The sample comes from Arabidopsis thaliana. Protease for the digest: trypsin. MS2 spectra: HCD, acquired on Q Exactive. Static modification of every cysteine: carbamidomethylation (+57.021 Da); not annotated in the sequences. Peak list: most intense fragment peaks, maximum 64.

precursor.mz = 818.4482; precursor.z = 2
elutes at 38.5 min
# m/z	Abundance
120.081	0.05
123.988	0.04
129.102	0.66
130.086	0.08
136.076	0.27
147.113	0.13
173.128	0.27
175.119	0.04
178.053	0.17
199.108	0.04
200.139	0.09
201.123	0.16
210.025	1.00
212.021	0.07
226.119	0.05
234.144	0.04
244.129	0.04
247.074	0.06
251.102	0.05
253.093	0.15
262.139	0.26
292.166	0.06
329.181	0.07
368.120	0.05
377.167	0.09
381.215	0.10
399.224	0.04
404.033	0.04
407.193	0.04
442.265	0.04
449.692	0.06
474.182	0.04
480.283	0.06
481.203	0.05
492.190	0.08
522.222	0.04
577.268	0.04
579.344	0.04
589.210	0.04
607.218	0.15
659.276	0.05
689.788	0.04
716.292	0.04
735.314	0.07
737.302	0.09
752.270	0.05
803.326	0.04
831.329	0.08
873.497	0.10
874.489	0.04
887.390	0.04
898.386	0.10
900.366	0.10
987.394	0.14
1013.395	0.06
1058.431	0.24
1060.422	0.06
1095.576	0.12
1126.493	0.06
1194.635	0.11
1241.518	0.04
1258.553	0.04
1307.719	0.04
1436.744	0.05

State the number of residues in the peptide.
It has 15 residues.

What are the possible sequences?
1. AKEIVNSESVVVFSK - 99%

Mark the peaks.
120.08 [F immonium], 129.10 [y1-H2O], 130.09 [y1-NH3], 147.11 [y1], 200.14 [b2], 234.14 [y2], 329.18 [b3], 381.22 [y3], 442.27 [b4], 480.28 [y4], 579.34 [y5], 1095.58 [y10], 1194.64 [y11], 1307.72 [y12], 1436.74 [y13]